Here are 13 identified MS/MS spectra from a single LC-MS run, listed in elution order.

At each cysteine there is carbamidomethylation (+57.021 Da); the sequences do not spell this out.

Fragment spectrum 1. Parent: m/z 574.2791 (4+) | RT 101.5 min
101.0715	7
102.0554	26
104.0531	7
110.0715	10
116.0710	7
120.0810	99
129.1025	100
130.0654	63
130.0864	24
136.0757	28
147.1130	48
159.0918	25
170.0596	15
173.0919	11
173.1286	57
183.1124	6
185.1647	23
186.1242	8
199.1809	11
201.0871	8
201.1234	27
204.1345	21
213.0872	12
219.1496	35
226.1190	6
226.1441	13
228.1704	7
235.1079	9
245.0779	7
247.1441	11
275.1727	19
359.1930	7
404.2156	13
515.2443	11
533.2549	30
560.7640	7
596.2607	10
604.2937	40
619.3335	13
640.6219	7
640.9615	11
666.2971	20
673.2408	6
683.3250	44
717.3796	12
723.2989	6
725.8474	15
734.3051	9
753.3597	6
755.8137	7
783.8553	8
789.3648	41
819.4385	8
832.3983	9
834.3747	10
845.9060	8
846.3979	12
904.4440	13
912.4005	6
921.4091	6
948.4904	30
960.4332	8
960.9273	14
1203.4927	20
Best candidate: FVKPGAEN[Deamidated]SRDYPDLAEEAGK - 0.99
Calculated monoisotopic mass: 2293.0863 Da | Order taken from the database: F1-V2, P4-N8, S9-Y12
Ions assigned: imm. E = 102.0554 | imm. F = 120.0810 | y1-18 = 129.1025 | y1-17 = 130.0864 | imm. Y = 136.0757 | y1 = 147.1130 | AE-28 internal = 173.0919 | y2-18 = 186.1242 | AE internal = 201.0871 | y2 = 204.1345 | PD internal = 213.0872 | a2 = 219.1496 | PGA internal = 226.1190 | VK internal = 228.1704 | EN[Deamidated] internal = 245.0779 | b2 = 247.1441 | y3 = 275.1727 | y7(2+) = 359.1930 | y4 = 404.2156 | y5-18 = 515.2443 | y5 = 533.2549 | y6 = 604.2937 | y18(3+) = 640.6219 | y18(3+) isotope = 640.9615 | b12(2+) = 683.3250 | y7 = 717.3796 | y13(2+) = 725.8474 | b14(2+) = 789.3648 | y8 = 832.3983 | b15(2+) = 845.9060 | y18(2+) = 960.4332 | y18(2+) isotope = 960.9273

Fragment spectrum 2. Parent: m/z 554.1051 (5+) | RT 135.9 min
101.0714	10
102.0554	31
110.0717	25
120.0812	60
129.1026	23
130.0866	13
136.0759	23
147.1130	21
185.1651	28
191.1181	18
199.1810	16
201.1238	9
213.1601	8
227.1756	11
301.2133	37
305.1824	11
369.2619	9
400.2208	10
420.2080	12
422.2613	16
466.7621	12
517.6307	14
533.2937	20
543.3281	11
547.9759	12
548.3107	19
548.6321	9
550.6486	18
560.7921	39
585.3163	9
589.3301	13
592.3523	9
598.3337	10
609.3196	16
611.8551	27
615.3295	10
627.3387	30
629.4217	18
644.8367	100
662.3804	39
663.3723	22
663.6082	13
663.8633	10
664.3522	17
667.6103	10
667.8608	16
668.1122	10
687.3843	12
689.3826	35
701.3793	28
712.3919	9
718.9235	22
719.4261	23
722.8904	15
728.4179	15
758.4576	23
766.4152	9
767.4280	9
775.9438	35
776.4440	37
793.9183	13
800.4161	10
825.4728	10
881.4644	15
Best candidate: VLRLFEEN[Deamidated]DVNLTHIESRPSRLK - 0.85 / VLRLFEENDVNLTHIESRPSRLK picked at isotope +1 - 0.10 / VLRLFEENDVN[Deamidated]LTHIESRPSRLK - 0.05
Calculated monoisotopic mass: 2765.4824 Da | Order taken from the database: V1-L2, L4-E6, N8-D9, I15-E16, S17-L22
Ions assigned for the leading candidate: imm. E = 102.0554 | imm. H = 110.0717 | imm. F = 120.0812 | y1-18 = 129.1026 | y1-17 = 130.0866 | y1 = 147.1130 | a2 = 185.1651 | b2 = 213.1601 | b3 = 369.2619 | y7(2+) = 422.2613 | y13(3+) = 517.6307 | y9(2+) = 543.3281 | y14(3+) = 550.6486 | y10(2+) = 611.8551 | y16(3+) = 627.3387 | y11(2+) = 662.3804 | y12(2+) = 718.9235 | y12(2+) isotope = 719.4261 | b6 = 758.4576 | y13-17(2+) = 767.4280 | y13(2+) = 775.9438 | y13(2+) isotope = 776.4440 | y14(2+) = 825.4728

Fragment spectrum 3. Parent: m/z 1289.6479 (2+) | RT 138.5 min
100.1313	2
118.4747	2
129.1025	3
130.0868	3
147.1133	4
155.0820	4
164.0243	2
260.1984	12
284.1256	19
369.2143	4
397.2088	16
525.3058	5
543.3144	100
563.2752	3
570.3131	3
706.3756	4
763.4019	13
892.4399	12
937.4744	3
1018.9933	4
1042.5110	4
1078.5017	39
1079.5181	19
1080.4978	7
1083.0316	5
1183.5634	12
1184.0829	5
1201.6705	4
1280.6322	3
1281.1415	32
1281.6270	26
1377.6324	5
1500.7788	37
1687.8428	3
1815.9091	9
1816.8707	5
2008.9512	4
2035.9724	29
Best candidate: VLSNGVQFSRISPDGEEGYPGELK - 0.90
Calculated monoisotopic mass: 2577.2711 Da | Order taken from the database: V1-L2, S3-N4, G5-V6, Q7-I11, S12-D14, G15-E16, P20-E22
Ions assigned: y1-18 = 129.1025 | y1-17 = 130.0868 | y1 = 147.1133 | PG internal = 155.0820 | y2 = 260.1984 | PGE internal = 284.1256 | b4-17 = 397.2088 | y5-18 = 525.3058 | y5 = 543.3144 | y6 = 706.3756 | y7 = 763.4019 | y8 = 892.4399 | y10 = 1078.5017 | y20(2+) = 1083.0316 | y22(2+) = 1183.5634 | b11 = 1201.6705 | p-18(2+) = 1280.6322 | p-17(2+) = 1281.1415 | y13 = 1377.6324 | b14 = 1500.7788 | b17 = 1815.9091 | y18 = 2008.9512 | b19 = 2035.9724

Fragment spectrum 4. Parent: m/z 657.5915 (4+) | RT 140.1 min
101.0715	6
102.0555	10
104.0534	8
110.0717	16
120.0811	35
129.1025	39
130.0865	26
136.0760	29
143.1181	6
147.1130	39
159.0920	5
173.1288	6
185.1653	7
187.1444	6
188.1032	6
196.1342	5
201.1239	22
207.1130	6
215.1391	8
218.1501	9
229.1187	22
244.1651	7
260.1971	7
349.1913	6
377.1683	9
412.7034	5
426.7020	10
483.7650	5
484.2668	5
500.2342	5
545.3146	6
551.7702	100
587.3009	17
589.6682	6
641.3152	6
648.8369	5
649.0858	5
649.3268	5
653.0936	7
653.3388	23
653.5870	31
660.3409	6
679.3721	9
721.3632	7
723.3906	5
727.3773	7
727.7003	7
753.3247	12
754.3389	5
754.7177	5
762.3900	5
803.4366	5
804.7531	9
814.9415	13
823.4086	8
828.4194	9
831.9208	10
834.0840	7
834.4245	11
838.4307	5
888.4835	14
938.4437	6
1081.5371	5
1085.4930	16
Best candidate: NTEDRHVFSAIHSTRDILSVMAK - 0.99
Calculated monoisotopic mass: 2626.3286 Da | Order taken from the database: E3-D4, R5-H6, S9-I11, H12-S19
Ions assigned: imm. E = 102.0555 | imm. M = 104.0534 | imm. H = 110.0717 | imm. F = 120.0811 | y1-18 = 129.1025 | y1-17 = 130.0865 | y1 = 147.1130 | a2 = 188.1032 | y2-17 = 201.1239 | y2 = 218.1501 | y3 = 349.1913 | b6(2+) = 377.1683 | b7(2+) = 426.7020 | b8(2+) = 500.2342 | p-18(4+) = 653.0936 | p-17(4+) = 653.3388 | p-17(4+) isotope = 653.5870 | y12(2+) = 679.3721 | y19(3+) = 723.3906 | b19(3+) = 727.3773 | b6 = 753.3247 | y21(3+) = 804.7531 | y15(2+) = 814.9415 | y22(3+) = 838.4307 | y16(2+) = 888.4835 | b19-18(2+) = 1081.5371

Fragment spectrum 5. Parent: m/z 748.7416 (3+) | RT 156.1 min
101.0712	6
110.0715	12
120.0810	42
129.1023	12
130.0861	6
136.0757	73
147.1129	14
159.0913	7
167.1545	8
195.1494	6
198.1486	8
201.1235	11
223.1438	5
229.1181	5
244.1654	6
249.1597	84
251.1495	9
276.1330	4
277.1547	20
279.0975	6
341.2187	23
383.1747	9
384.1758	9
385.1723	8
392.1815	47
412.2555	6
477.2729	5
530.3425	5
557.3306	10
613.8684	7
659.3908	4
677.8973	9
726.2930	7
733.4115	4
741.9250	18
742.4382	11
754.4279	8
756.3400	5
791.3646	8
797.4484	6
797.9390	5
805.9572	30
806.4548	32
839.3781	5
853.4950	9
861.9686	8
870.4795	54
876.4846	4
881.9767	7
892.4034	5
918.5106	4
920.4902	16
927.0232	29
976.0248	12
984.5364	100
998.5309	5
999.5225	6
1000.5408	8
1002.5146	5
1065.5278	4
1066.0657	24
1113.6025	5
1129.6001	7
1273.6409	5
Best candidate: LYDIEQQQIRNALENIRK - 0.99
Calculated monoisotopic mass: 2243.2022 Da | Order taken from the database: R10-L13, N15-R17
Ions assigned: imm. Q = 101.0712 | y1-18 = 129.1023 | y1-17 = 130.0861 | imm. Y = 136.0757 | y1 = 147.1129 | DI-28 internal = 201.1235 | DI internal = 229.1181 | a2 = 249.1597 | b2 = 277.1547 | YD internal = 279.0975 | b3 = 392.1815 | y4 = 530.3425 | y9(2+) = 557.3306 | y10(2+) = 613.8684 | y5 = 659.3908 | y11(2+) = 677.8973 | y12-17(2+) = 733.4115 | y12(2+) = 741.9250 | y13-17(2+) = 797.4484 | y13(2+) = 805.9572 | y13(2+) isotope = 806.4548 | y14-17(2+) = 861.9686 | y14(2+) = 870.4795 | y15-17(2+) = 918.5106 | y15(2+) = 927.0232 | y16-17(2+) = 976.0248 | y16(2+) = 984.5364 | y17(2+) = 1066.0657

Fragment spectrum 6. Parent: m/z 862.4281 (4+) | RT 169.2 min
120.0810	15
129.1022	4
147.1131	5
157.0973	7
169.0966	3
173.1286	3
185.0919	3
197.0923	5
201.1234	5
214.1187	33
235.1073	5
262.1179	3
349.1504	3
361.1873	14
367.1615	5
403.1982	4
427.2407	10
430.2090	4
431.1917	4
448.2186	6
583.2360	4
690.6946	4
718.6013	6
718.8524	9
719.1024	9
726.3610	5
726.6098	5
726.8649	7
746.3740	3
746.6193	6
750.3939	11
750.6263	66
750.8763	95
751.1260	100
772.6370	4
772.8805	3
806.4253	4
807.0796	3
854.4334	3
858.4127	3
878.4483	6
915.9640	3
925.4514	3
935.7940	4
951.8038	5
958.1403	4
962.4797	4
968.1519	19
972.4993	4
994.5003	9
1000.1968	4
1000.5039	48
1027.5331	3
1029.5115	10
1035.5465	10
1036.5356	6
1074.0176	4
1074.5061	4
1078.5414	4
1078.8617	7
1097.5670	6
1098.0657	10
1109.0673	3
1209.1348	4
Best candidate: VNFSPPGDTN[Deamidated]SLFPGTWYLERVDEQHRRK - 0.85
Calculated monoisotopic mass: 3445.6804 Da | Order taken from the database: V1-N2, G7-D8, T9-N10, S11-L12, P14-D23, E24-R28
Ions assigned: imm. F = 120.0810 | y1-18 = 129.1022 | y1 = 147.1131 | b2-17 = 197.0923 | b2 = 214.1187 | NFS internal = 349.1504 | b3 = 361.1873 | PPGD internal = 367.1615 | FPGT internal = 403.1982 | y6(2+) = 427.2407 | b4-18 = 430.2090 | b4-17 = 431.1917 | b4 = 448.2186 | PPGDTN[Deamidated] internal = 583.2360 | y16(3+) = 690.6946 | y19(3+) = 806.4253 | y21(3+) = 878.4483 | y23(3+) = 935.7940 | y24(3+) = 968.1519 | y25(3+) = 1000.5039 | y26(3+) = 1029.5115 | y16(2+) = 1035.5465 | y27(3+) = 1078.5414 | y17(2+) = 1109.0673 | y19(2+) = 1209.1348

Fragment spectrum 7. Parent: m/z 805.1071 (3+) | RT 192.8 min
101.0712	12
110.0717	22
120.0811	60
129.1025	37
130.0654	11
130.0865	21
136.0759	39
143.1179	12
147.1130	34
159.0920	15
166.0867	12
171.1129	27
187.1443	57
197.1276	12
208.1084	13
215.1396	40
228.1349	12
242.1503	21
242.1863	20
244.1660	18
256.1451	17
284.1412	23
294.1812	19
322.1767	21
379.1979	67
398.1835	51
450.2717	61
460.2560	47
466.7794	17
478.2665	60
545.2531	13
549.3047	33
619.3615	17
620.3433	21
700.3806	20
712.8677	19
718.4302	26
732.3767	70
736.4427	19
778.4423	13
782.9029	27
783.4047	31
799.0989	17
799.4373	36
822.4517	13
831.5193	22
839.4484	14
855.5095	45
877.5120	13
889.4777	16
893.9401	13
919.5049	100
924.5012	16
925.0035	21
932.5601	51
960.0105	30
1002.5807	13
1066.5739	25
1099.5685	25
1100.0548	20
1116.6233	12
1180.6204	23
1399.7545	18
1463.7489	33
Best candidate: QPIGVAAVITPWNFPSAM[Oxidation]ITRK - 0.90
Calculated monoisotopic mass: 2412.2988 Da | Order taken from the database: Q1-V5, A7-V8, P11-W12, S16-R21
Ions assigned: a1 = 101.0712 | imm. F = 120.0811 | y1-18 = 129.1025 | y1-17 = 130.0865 | IG-28 internal = 143.1179 | y1 = 147.1130 | imm. W = 159.0920 | IG internal = 171.1129 | IT-28 internal = 187.1443 | IT-18 internal = 197.1276 | b2-18 = 208.1084 | IT internal = 215.1396 | GVA internal = 228.1349 | VAA internal = 242.1503 | PW-28 internal = 256.1451 | PW internal = 284.1412 | b3-17 = 322.1767 | b4-17 = 379.1979 | PWN internal = 398.1835 | y8(2+) = 460.2560 | b5-17 = 478.2665 | PWNF internal = 545.2531 | b6-17 = 549.3047 | b7-18 = 619.3615 | b7-17 = 620.3433 | y12-64(2+) = 700.3806 | b8-18 = 718.4302 | y12(2+) = 732.3767 | b8 = 736.4427 | y13(2+) = 782.9029 | y13(2+) isotope = 783.4047 | p-18(3+) = 799.0989 | p-17(3+) = 799.4373 | y7 = 822.4517 | y14(2+) = 839.4484 | y8-64 = 855.5095 | y8 = 919.5049 | y16(2+) = 924.5012 | y16(2+) isotope = 925.0035 | b10-18 = 932.5601 | y17(2+) = 960.0105 | y9-64 = 1002.5807 | y9 = 1066.5739 | y10-64 = 1116.6233 | y10 = 1180.6204 | y12-64 = 1399.7545 | y12 = 1463.7489

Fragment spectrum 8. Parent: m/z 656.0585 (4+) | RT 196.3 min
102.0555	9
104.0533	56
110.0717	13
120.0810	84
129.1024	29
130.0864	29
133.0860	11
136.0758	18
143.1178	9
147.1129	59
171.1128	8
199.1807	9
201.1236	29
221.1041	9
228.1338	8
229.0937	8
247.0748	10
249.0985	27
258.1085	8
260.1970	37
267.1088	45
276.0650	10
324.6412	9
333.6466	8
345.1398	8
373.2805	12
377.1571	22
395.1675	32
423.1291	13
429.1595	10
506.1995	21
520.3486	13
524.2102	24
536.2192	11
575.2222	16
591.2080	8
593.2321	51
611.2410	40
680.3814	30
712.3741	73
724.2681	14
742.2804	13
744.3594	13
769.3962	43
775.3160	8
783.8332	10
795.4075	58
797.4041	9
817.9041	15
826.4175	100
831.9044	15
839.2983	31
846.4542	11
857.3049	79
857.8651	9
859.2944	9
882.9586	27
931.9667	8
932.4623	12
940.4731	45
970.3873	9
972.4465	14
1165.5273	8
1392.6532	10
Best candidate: EHQESMDINNPRDFIDCFLIK - 0.99
Calculated monoisotopic mass: 2620.2050 Da | Order taken from the database: E1-H2, P11-D13, F14-I15
Ions assigned: a1 = 102.0555 | imm. M = 104.0533 | imm. H = 110.0717 | imm. F = 120.0810 | y1-18 = 129.1024 | y1-17 = 130.0864 | y1 = 147.1129 | IN internal = 228.1338 | NN internal = 229.0937 | MD internal = 247.0748 | b2-18 = 249.0985 | QE internal = 258.1085 | y2 = 260.1970 | b2 = 267.1088 | DC internal = 276.0650 | QES internal = 345.1398 | y3 = 373.2805 | b3-18 = 377.1571 | b3 = 395.1675 | b7(2+) = 429.1595 | b4-18 = 506.1995 | y4 = 520.3486 | b4 = 524.2102 | FIDC internal = 536.2192 | b5-18 = 593.2321 | b5 = 611.2410 | y5 = 680.3814 | y11(2+) = 712.3741 | b6-18 = 724.2681 | b6 = 742.2804 | y12(2+) = 769.3962 | b13-17(2+) = 775.3160 | b13(2+) = 783.8332 | y6 = 795.4075 | y13-17(2+) = 817.9041 | y13(2+) = 826.4175 | b7-18 = 839.2983 | b7 = 857.3049 | y14(2+) = 882.9586 | y15-17(2+) = 931.9667 | y15-17(2+) isotope = 932.4623 | y15(2+) = 940.4731 | b8 = 970.3873

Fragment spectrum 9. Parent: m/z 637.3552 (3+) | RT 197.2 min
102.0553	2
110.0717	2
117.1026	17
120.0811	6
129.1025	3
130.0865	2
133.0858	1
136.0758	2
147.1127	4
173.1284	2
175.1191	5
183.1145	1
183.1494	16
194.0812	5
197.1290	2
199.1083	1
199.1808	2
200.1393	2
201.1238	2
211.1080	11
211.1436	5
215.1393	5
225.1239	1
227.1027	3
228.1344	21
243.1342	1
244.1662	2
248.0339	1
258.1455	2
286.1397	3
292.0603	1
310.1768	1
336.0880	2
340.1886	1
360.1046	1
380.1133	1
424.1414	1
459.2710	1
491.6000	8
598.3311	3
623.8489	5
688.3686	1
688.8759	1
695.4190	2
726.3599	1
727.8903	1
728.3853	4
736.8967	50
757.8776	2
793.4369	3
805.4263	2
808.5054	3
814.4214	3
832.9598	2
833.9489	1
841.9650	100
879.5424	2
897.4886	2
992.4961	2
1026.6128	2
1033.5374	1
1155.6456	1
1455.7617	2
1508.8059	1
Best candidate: VQPIPELSELSRSWLR - 0.90
Calculated monoisotopic mass: 1909.0421 Da | Order taken from the database: V1-Q2, L7-E9, L10-L15
Ions assigned: imm. E = 102.0553 | LS-28 internal = 173.1284 | y1 = 175.1191 | LS-18 internal = 183.1145 | PI-28 internal = 183.1494 | PE-28 internal = 199.1083 | a2 = 200.1393 | LS internal = 201.1238 | b2-17 = 211.1080 | PI internal = 211.1436 | EL-28 internal = 215.1393 | EL-18 internal = 225.1239 | PE internal = 227.1027 | b2 = 228.1344 | EL internal = 243.1342 | IPE internal = 340.1886 | y7(2+) = 459.2710 | y10(2+) = 623.8489 | y11(2+) = 688.3686 | y11(2+) isotope = 688.8759 | y12-18(2+) = 727.8903 | y12-17(2+) = 728.3853 | y12(2+) = 736.8967 | y13(2+) = 793.4369 | y14-18(2+) = 832.9598 | y14(2+) = 841.9650 | y15-17(2+) = 897.4886 | y12-17 = 1455.7617

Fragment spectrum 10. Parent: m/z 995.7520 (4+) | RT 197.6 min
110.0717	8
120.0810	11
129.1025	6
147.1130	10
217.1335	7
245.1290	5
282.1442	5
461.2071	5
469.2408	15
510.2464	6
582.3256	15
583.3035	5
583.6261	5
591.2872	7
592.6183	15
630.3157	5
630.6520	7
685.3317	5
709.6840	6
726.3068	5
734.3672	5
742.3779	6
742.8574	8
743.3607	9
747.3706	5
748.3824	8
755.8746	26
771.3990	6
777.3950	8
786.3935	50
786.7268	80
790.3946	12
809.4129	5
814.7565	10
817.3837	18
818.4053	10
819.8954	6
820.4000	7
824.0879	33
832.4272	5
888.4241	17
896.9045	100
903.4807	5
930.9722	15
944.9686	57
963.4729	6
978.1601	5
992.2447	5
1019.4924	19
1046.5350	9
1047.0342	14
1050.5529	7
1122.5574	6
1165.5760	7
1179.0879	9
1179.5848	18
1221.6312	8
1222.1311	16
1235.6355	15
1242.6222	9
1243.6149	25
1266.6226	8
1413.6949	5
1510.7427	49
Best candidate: FRGTEPEPRDGIEPGHIPGTVNIPFTDFLSQEGLEK - 0.90
Calculated monoisotopic mass: 3978.9752 Da | Order taken from the database: F1-E5, P6-E7, P8-E13, P14-G15, P18-V21, S30-E35
Ions assigned: imm. H = 110.0717 | imm. F = 120.0810 | y1-18 = 129.1025 | y1 = 147.1130 | PF-28 internal = 217.1335 | PF internal = 245.1290 | PFTD internal = 461.2071 | PGTVN internal = 469.2408 | PGTVNI internal = 582.3256 | b5 = 591.2872 | b16(3+) = 592.6183 | b17(3+) = 630.3157 | b17(3+) isotope = 630.6520 | b13(2+) = 742.8574 | b13(2+) isotope = 743.3607 | b21(3+) = 748.3824 | y13(2+) = 755.8746 | b22(3+) = 786.3935 | b22(3+) isotope = 786.7268 | y7 = 790.3946 | b7 = 817.3837 | b15(2+) = 819.8954 | b15(2+) isotope = 820.4000 | b23(3+) = 824.0879 | b16(2+) = 888.4241 | y8 = 903.4807 | b17(2+) = 944.9686 | y19(2+) = 1046.5350 | y19(2+) isotope = 1047.0342 | y9 = 1050.5529 | y10 = 1165.5760 | b22(2+) = 1179.0879 | b22(2+) isotope = 1179.5848 | b23(2+) = 1235.6355 | y11 = 1266.6226 | y12 = 1413.6949 | y13 = 1510.7427

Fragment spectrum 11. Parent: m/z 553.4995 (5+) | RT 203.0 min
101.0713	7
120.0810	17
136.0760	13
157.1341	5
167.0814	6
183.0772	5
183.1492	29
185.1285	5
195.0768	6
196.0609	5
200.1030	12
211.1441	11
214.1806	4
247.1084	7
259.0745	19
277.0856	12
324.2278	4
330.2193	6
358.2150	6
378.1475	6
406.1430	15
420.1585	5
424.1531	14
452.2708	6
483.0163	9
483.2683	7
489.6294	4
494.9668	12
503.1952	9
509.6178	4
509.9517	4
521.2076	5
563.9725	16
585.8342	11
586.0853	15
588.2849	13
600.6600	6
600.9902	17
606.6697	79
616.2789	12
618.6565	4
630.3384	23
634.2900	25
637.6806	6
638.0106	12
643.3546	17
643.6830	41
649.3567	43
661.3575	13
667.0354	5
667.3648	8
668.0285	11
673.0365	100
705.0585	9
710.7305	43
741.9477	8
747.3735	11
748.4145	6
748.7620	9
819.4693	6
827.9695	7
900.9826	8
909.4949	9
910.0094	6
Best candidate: EM[Oxidation]FPIIAQYGDVLVRNLRREAEK - 0.90
Calculated monoisotopic mass: 2762.4538 Da | Order taken from the database: E1-M2, G10-D11, V12-K23
Ions assigned: imm. Q = 101.0713 | imm. F = 120.0810 | imm. Y = 136.0760 | IA-28 internal = 157.1341 | PI-28 internal = 183.1492 | IA internal = 185.1285 | AQ internal = 200.1030 | PI internal = 211.1441 | b2-18 = 259.0745 | b2 = 277.0856 | PII internal = 324.2278 | FPI internal = 358.2150 | b3-18 = 406.1430 | b3 = 424.1531 | y12(3+) = 494.9668 | b4-18 = 503.1952 | b4 = 521.2076 | y15(3+) = 606.6697 | b5-18 = 616.2789 | b5 = 634.2900 | y16(3+) = 649.3567 | y17(3+) = 673.0365 | y18(3+) = 710.7305 | y12(2+) = 741.9477 | b6 = 747.3735 | y14(2+) = 827.9695 | y15-17(2+) = 900.9826 | y15(2+) = 909.4949

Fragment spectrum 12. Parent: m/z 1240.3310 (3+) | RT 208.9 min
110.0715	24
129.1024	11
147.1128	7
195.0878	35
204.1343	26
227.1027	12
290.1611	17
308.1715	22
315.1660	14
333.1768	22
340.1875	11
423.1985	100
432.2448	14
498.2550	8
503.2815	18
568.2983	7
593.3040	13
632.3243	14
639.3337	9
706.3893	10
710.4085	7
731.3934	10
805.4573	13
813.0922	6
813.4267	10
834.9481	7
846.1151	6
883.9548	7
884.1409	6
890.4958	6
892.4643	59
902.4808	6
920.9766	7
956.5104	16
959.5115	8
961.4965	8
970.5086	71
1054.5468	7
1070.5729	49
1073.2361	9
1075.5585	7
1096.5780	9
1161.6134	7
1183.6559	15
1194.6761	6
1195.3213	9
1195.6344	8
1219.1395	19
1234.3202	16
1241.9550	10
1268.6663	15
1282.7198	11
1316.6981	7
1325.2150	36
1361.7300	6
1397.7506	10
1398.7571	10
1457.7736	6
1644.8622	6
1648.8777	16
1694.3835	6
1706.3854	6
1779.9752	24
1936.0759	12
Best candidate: HGLN[Deamidated]GILVSNHGARQLDGVPATIDVLPEIVEAVEGK - 0.99
Calculated monoisotopic mass: 3717.9690 Da | Order taken from the database: H1-G2, G5-I6, S9-L16, P20-A21, T22-I23, P27-I29
Ions assigned: imm. H = 110.0715 | y1-18 = 129.1024 | y1 = 147.1128 | b2 = 195.0878 | y2 = 204.1343 | PE internal = 227.1027 | b3-18 = 290.1611 | b3 = 308.1715 | y3-18 = 315.1660 | y3 = 333.1768 | LPE internal = 340.1875 | b4 = 423.1985 | y4 = 432.2448 | PATID internal = 498.2550 | y5 = 503.2815 | PEIVE internal = 568.2983 | b6 = 593.3040 | y6 = 632.3243 | PEIVEA internal = 639.3337 | b7 = 706.3893 | y7 = 731.3934 | b8 = 805.4573 | b16(2+) = 834.9481 | b17-17(2+) = 883.9548 | y17(2+) = 890.4958 | b17(2+) = 892.4643 | b18(2+) = 920.9766 | b19-18(2+) = 961.4965 | b19(2+) = 970.5086 | b21(2+) = 1054.5468 | y10 = 1070.5729 | b23(2+) = 1161.6134 | y11 = 1183.6559 | b24(2+) = 1219.1395 | p-18(3+) = 1234.3202 | b25(2+) = 1268.6663 | y12 = 1282.7198 | b26-17(2+) = 1316.6981 | b26(2+) = 1325.2150 | y13 = 1397.7506 | y13 isotope = 1398.7571 | y28(2+) = 1457.7736 | y17 = 1779.9752 | y19 = 1936.0759

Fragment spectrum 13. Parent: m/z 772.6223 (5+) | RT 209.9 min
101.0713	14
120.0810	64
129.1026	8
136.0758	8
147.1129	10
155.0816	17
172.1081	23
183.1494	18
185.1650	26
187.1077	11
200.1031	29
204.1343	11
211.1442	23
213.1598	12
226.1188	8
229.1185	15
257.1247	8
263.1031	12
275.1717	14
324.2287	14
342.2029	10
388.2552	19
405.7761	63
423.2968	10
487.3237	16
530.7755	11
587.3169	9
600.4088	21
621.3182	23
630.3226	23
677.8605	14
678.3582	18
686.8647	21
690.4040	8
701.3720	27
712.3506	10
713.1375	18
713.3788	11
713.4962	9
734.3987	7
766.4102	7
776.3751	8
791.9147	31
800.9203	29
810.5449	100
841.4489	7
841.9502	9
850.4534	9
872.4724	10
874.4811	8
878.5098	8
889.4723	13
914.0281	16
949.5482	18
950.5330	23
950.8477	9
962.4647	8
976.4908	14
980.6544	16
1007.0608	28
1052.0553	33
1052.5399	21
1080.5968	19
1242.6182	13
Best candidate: QAPQTIHLPSGEILDVFDAAERYQQAGLPLIVLAGK - 0.99
Calculated monoisotopic mass: 3858.0680 Da | Order taken from the database: Q1-A2, P3-E12, L14-D15, E21-A26, G27-L28
Ions assigned: a1 = 101.0713 | imm. F = 120.0810 | y1-18 = 129.1026 | imm. Y = 136.0758 | y1 = 147.1129 | a2 = 172.1081 | LP-28 internal = 183.1494 | IV-28 internal = 185.1650 | y2-17 = 187.1077 | b2 = 200.1031 | y2 = 204.1343 | LP internal = 211.1442 | IV internal = 213.1598 | PQ internal = 226.1188 | LD internal = 229.1185 | QQ internal = 257.1247 | FD internal = 263.1031 | y3 = 275.1717 | LPL internal = 324.2287 | ILD internal = 342.2029 | y4 = 388.2552 | y8(2+) = 405.7761 | PLIV internal = 423.2968 | y5 = 487.3237 | y6 = 600.4088 | b12-18(2+) = 621.3182 | b12(2+) = 630.3226 | b13-18(2+) = 677.8605 | b13-17(2+) = 678.3582 | b13(2+) = 686.8647 | y7 = 713.4962 | b14-18(2+) = 734.3987 | b15-18(2+) = 791.9147 | b15(2+) = 800.9203 | y8 = 810.5449 | b16-18(2+) = 841.4489 | b16-18(2+) isotope = 841.9502 | b16(2+) = 850.4534 | y16(2+) = 878.5098 | y17(2+) = 914.0281 | y18(2+) = 949.5482 | y10 = 980.6544 | y19(2+) = 1007.0608 | b20(2+) = 1052.5399 | y20(2+) = 1080.5968 | b12-17 = 1242.6182

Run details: The sample was sourced from Homo sapiens. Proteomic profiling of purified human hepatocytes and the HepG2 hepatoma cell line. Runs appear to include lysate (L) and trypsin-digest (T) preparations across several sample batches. Sample details: method: Q Exactive, LC-MS/MS. enzyme=trypsin. Fragmentation by HCD.